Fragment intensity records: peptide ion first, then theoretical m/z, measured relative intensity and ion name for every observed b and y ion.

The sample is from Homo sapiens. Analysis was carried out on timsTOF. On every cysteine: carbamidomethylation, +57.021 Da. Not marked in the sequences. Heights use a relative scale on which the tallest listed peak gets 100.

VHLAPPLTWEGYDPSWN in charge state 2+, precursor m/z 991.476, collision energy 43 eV
237.135 51 b2
319.140 69 y2
350.219 40 b3
406.172 38 y3
421.256 90 b4
503.225 100 y4
518.309 43 b5
615.361 85 b6
618.252 38 y5
728.445 29 b7
781.315 23 y6
829.493 39 b8
838.337 22 y7
967.379 75 y8
1015.572 48 b9
1144.615 21 b10
1201.636 20 b11
1254.506 27 y10
1364.700 19 b12
1479.727 15 b13
1561.696 27 y13
1663.812 35 b15

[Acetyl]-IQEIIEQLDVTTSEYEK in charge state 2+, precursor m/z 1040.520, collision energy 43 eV
284.160 30 b2
413.203 32 b3
439.219 25 y3
526.287 71 b4
639.371 97 b5
655.293 68 y5
756.341 22 y6
768.414 15 b6
857.389 56 y7
896.472 40 b7
956.457 19 y8
1009.556 30 b8
1071.484 100 y9
1124.583 18 b9
1184.568 54 y10
1223.652 14 b10
1312.627 25 y11
1441.669 20 y12

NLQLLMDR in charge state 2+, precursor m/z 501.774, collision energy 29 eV
228.134 5 b2
290.146 8 y2
356.193 20 b3
421.186 19 y3
469.277 18 b4
534.270 81 y4
582.361 9 b5
647.354 100 y5
775.413 69 y6
888.497 16 y7

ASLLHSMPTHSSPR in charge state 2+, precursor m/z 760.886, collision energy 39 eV
272.172 59 y2
385.245 40 b4
446.236 69 y4
522.303 66 b5
583.295 43 y5
609.336 54 b6
684.342 34 y6
740.376 100 b7
781.395 79 y7
912.436 42 y8
938.476 41 b9
999.468 86 y9
1075.535 24 b10
1136.527 62 y10
1162.567 42 b11

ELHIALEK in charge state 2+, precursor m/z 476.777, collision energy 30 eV
380.193 52 b3
389.239 48 y3
460.277 44 y4
493.277 22 b4
564.314 36 b5
573.361 100 y5
710.420 79 y6

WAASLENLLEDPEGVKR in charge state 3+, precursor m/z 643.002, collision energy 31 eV
258.124 20 b2
303.214 44 y2
329.161 30 b3
343.203 43 y6++
400.717 27 y7++
459.304 33 y4
521.780 36 y9++
578.322 26 y10++
588.346 17 y5
635.344 43 y11++
658.320 14 b6
685.399 66 y6
699.865 29 y12++
756.407 10 y13++
772.362 16 b7
799.923 24 y14++
800.426 36 y7
835.441 100 y15++
870.960 61 y16++
885.446 39 b8
929.469 46 y8
1042.553 15 y9
1242.600 11 b11
1269.680 6 y11

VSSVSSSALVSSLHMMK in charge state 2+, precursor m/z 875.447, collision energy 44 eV
278.153 48 y2
373.208 67 b4
409.194 64 y3
460.240 35 b5
546.253 42 y4
547.272 37 b6
634.304 25 b7
659.337 35 y5
705.341 41 b8
746.369 100 y6
818.425 22 b9
833.401 84 y7
917.494 41 b10
932.469 83 y8
1004.526 51 b11
1045.553 28 y9
1116.590 88 y10
1203.622 25 y11
1204.642 42 b13
1290.654 45 y12
1377.687 31 y13
1476.755 24 y14

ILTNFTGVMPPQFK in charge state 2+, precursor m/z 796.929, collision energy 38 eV
227.175 41 b2
294.181 40 y2
328.223 31 b3
442.266 27 b4
519.293 12 y4
589.334 24 b5
616.345 100 y5
690.382 24 b6
747.386 34 y6
747.404 11 b7
846.454 11 y7
846.472 24 b8
903.476 31 y8
977.512 16 b9
1004.523 21 y9
1074.565 21 b10
1151.592 27 y10
1265.635 22 y11
1366.682 15 y12
1479.766 20 y13

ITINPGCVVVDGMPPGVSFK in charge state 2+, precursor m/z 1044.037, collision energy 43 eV
381.213 77 y3
442.266 45 b4
539.319 16 b5
596.340 47 b6
634.356 85 y6
731.409 79 y7
756.371 50 b7
855.439 42 b8
862.449 39 y8
919.471 33 y9
954.508 34 b9
1034.498 100 y10
1053.576 25 b10
1133.566 30 y11
1168.603 71 b11
1225.625 35 b12
1232.634 17 y12
1331.703 27 y13
1491.733 33 y14
1550.771 34 b15
1645.808 29 y16

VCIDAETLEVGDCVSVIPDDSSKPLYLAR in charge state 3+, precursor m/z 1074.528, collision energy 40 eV
260.106 40 b2
373.190 39 b3
488.217 33 b4
522.303 39 y4
559.254 38 b5
681.357 62 y12++
688.297 23 b6
732.440 23 y6
737.899 58 y13++
789.345 27 b7
830.949 100 y15++
880.483 23 y16++
902.429 24 b8
960.498 52 y17++
1018.012 29 y18++
1031.471 38 b9
1046.523 45 y19++
1096.057 48 y20++
1130.540 46 b10
1160.578 60 y21++
1187.561 31 b11
1217.120 75 y22++
1267.644 88 y23++
1332.165 44 y24++
1361.706 14 y12
1367.684 14 y25++
1425.197 56 y26++
1481.739 27 y27++